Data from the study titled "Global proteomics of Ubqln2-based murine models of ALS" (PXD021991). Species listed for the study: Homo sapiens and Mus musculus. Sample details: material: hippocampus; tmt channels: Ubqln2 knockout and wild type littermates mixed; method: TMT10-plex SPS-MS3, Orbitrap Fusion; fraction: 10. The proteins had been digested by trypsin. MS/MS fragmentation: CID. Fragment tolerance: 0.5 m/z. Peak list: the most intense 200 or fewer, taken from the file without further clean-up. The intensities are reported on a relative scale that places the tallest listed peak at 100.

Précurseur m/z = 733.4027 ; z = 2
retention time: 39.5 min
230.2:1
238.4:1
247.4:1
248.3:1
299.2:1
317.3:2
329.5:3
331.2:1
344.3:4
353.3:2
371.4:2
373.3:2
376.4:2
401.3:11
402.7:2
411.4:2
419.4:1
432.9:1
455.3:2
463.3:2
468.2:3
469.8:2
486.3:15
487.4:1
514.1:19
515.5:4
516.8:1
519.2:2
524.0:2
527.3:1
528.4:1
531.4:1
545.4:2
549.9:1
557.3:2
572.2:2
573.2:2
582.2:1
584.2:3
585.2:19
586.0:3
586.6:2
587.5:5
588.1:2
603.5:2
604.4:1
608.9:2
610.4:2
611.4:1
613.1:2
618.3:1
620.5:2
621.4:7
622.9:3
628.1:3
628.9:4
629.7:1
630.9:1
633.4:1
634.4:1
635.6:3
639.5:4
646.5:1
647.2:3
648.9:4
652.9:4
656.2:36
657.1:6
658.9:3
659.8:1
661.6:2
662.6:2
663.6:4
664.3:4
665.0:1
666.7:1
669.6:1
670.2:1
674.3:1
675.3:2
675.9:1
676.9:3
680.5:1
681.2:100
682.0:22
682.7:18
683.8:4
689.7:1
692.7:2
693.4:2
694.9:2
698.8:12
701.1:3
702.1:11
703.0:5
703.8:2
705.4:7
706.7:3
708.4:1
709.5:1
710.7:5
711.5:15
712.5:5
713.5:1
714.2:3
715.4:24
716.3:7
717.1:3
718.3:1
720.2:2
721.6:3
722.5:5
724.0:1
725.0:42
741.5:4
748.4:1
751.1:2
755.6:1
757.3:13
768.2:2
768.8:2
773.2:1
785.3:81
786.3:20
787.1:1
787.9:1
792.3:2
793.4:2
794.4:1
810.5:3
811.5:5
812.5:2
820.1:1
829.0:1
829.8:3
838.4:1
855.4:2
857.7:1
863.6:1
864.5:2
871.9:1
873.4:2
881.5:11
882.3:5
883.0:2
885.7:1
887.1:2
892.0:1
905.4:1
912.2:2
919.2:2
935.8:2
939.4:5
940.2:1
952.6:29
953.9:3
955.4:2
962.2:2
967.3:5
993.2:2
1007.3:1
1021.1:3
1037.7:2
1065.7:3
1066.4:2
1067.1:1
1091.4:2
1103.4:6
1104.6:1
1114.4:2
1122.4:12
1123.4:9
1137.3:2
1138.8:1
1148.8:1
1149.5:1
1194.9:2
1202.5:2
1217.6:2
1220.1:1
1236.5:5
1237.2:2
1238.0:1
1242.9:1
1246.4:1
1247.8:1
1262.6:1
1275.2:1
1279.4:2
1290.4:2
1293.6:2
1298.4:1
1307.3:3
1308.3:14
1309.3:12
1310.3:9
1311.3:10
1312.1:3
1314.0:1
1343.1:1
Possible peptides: {"(+229.16)-NGLAAEPGPTGPR": "99%"}
Modified residues: a TMT 6/10/11-plex tag on the N-terminus
Precursor mass error: +1.4 ppm
Matched intensity: 44%
Bond coverage: 8 of 12
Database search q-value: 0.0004
Species: Mus musculus
Residues the ladder does not order: P9-R13
Marked peaks: b2 (401.3), a3 (486.3), b3 (514.1), a4 (557.3), y6 (584.2), b4 (585.2), b5 (656.2), b5 M+1 (657.1), y7 (681.2), y7 M+1 (682.0), a6 (757.3), b6-NH3 (768.2), b6 (785.3), b6 M+1 (786.3), y8-H2O (792.3), y9 (881.5), b8 (939.4), y10 (952.6), y12 (1122.4), y12 M+1 (1123.4)